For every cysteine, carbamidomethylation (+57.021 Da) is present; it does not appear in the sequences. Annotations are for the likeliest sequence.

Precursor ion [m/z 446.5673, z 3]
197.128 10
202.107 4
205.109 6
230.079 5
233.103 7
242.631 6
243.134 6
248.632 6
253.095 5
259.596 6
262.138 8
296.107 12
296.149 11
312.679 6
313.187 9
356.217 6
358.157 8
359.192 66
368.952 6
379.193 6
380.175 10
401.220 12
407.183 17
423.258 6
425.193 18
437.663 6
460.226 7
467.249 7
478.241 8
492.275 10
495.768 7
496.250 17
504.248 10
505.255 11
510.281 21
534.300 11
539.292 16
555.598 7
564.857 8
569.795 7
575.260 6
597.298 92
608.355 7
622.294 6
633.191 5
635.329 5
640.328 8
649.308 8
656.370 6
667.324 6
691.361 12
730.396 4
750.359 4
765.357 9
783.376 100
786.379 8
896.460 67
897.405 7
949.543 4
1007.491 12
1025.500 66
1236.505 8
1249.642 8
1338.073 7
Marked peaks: y2 at 262.14 | y3 at 359.19 | y4 at 496.25 | y4(2+) at 248.63 | y5 at 597.30 | y6 at 783.38 | y7 at 896.46 | y8 at 1025.50 | y9(2+) at 569.80 | b3 at 313.19 | y4-18 at 478.24 | y6-18 at 765.36 | y8-18 at 1007.49 | y8-18(2+) at 504.25 | internal-IE at 243.13 | internal-IEL at 356.22 | internal-LWT at 401.22 | internal-WTH-18 at 407.18 | internal-WTH at 425.19
Putative peptide: AQIELWTHPDK
Confidence: 0.99
Lower-ranked matches: none
Modified residues: none
Chemical formula: C61H92N16O18
Precursor mass error: +1.9 ppm
Share of listed intensity explained: 61%
Backbone bonds with an ion: 8 of 10
Cleavage: one end was not made by the enzyme

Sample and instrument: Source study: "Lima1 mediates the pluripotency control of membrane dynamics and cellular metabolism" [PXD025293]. Organism: Mus musculus. Conditions of this sample: treatment: proximity-dependent biotinylation of Lima1 interactors; extract: anti-biotin antibody enrichment of biotinylated peptides. Protease: trypsin. Run on timsTOF Pro. Multiply charged fragments may be listed at their singly charged m/z, since the data were charge-deconvoluted.